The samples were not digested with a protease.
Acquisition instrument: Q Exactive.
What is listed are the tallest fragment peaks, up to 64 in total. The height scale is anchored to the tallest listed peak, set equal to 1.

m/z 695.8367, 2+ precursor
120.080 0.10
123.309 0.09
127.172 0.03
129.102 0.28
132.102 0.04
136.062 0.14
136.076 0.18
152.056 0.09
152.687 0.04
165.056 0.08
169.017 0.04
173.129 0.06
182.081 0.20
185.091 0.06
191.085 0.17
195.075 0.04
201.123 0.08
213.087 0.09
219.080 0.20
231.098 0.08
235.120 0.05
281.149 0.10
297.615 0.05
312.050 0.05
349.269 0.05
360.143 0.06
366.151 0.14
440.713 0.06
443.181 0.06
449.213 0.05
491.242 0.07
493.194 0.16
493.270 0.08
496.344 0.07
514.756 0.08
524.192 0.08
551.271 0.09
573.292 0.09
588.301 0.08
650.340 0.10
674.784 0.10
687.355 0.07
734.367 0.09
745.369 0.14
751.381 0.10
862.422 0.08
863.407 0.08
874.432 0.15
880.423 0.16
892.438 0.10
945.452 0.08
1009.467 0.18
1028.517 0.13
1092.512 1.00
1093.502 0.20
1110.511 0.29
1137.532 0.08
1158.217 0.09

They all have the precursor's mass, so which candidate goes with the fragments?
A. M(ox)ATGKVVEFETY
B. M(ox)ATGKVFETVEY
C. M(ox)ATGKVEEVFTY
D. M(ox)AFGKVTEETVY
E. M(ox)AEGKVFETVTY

The answer is D, M(ox)AFGKVTEETVY. Matches among the b and y ions: 2 for A, 6 for B, 2 for C, 11 for D and 3 for E.

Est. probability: 0.99
Peak assignments: 182.081 is y1, 281.149 is y2, 219.080 is b2, 366.151 is b3, 551.271 is b5, 650.340 is b6, 751.381 is b7, 880.423 is b8, 440.713 is b8++, 1009.467 is b9, 1110.511 is b10, 862.422 is b8-H2O, 863.407 is b8-NH3, 1092.512 is b10-H2O, 1093.502 is b10-NH3, 191.085 is a2, 173.129 is int(VT-CO), 201.123 is int(VT), 213.087 is int(TE-H2O), 231.098 is int(TE), 360.143 is int(TEE), 120.080 is immonium F, 136.076 is immonium Y